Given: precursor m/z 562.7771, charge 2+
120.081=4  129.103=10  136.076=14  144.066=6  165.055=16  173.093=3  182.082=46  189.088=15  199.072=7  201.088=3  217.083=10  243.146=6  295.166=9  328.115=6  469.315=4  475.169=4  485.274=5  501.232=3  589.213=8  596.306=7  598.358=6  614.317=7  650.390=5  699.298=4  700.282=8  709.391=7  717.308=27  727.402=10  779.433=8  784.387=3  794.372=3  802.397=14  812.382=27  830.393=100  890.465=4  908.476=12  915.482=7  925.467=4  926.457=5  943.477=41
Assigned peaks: 182.082 -> y1+; 295.166 -> y2+; 650.390 -> y5+; 779.433 -> y6+; 908.476 -> y7+; 217.083 -> b2+; 475.169 -> b4+; 589.213 -> b5+; 717.308 -> b6+; 830.393 -> b7+; 943.477 -> b8+; 890.465 -> y7-H2O+; 199.072 -> b2-H2O+; 328.115 -> b3-H2O+; 699.298 -> b6-H2O+; 700.282 -> b6-NH3+; 812.382 -> b7-H2O+; 925.467 -> b8-H2O+; 926.457 -> b8-NH3+; 189.088 -> a2+; 802.397 -> a7+; 915.482 -> a8+; 243.146 -> internal NK; 469.315 -> internal NKLI; 485.274 -> internal ENKL; 501.232 -> internal EENK; 136.076 -> immonium Y
Likeliest peptide: DTEENKLIY [99%]
PTMs: none
Formula: C49H77N11O19
Theoretical neutral mass: 1123.5397 Da
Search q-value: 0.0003
Organism: Homo sapiens
Measured neutral mass: 1123.540 Da

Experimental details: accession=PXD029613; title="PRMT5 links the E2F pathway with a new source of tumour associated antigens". Sample: Homo sapiens. Immunopeptidomics of HLA class I peptides from HCT116 colon cancer cells treated with the PRMT5 inhibitor T1-44 or DMSO vehicle. The aim is to find retained-intron-derived peptides presented on MHC class I after PRMT5 inhibition. HLA class I complexes immunoprecipitated with W6/32 antibody, eluted with acetic acid, peptides separated on ProSwift RP-1S into two pooled fractions (even/odd), label-free, Orbitrap Fusion Lumos. Sample details: strain: HCT116; material: colon cancer cells. The peptides under study were measured in the absence of a protease digestion step. MS instrument: Orbitrap Fusion Lumos.